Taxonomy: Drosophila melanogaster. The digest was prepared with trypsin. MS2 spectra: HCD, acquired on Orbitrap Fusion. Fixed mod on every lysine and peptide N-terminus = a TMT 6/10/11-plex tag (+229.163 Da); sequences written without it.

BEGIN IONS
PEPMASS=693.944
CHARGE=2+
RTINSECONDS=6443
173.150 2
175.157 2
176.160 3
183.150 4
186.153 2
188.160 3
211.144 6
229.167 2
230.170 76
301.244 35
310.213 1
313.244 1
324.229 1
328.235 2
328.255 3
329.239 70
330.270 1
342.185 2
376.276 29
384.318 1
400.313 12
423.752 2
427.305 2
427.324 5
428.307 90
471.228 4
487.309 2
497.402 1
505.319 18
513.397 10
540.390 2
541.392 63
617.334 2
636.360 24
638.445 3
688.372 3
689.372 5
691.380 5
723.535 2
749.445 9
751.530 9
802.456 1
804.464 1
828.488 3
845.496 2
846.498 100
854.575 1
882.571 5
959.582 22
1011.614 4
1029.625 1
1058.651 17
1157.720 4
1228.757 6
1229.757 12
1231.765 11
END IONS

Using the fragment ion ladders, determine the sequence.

In neutral form, the 2+ precursor at m/z 693.944 has a mass of 1385.873 Da.

y series (read from the C-terminus; start 19.018, water plus a proton):
y1 376.276: +357.258 = K(+229.16)
y2 505.319: +129.043 = E
y3 636.360: +131.041 = M
y4 749.445: +113.085 = L/I
y5 846.498: +97.053 = P
y6 959.582: +113.084 = L/I
y7 1058.651: +99.069 = V
From: last y ion; to: whole peptide (MH+); difference: 328.23 = V with the terminal +229.16

b ladder, starting at 1.007 for a proton, read from the N-terminus:
b1 329.239: +328.232 = V with the terminal +229.16
b2 428.307: +99.068 = V
b3 541.392: +113.085 = L/I
b4 638.445: +97.053 = P
b5 751.530: +113.085 = L/I
b6 882.571: +131.041 = M
b7 1011.614: +129.043 = E
From: last b ion; to: whole peptide (MH+ - H2O); difference: 357.26 = K(+229.16)

VVLPLMEK is the matched peptide, and its calculated mass is 1385.872 Da. These steps cannot tell L from I.

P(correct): 99%
Peak labels:
* 376.276 = y1
* 505.319 = y2
* 636.360 = y3
* 749.445 = y4
* 846.498 = y5
* 423.752 = y5 2+
* 959.582 = y6
* 1058.651 = y7
* 329.239 = b1
* 428.307 = b2
* 541.392 = b3
* 638.445 = b4
* 751.530 = b5
* 882.571 = b6
* 1011.614 = b7
* 487.309 = y2-H2O
* 828.488 = y5-H2O
* 301.244 = a1
* 400.313 = a2
* 513.397 = a3
* 723.535 = a5
* 854.575 = a6
* 183.150 = internal LP-CO
* 211.144 = internal LP
* 310.213 = internal VLP
* 324.229 = internal LPL
* 342.185 = internal PLM
* 471.228 = internal PLME
* 230.170 = cleaved tag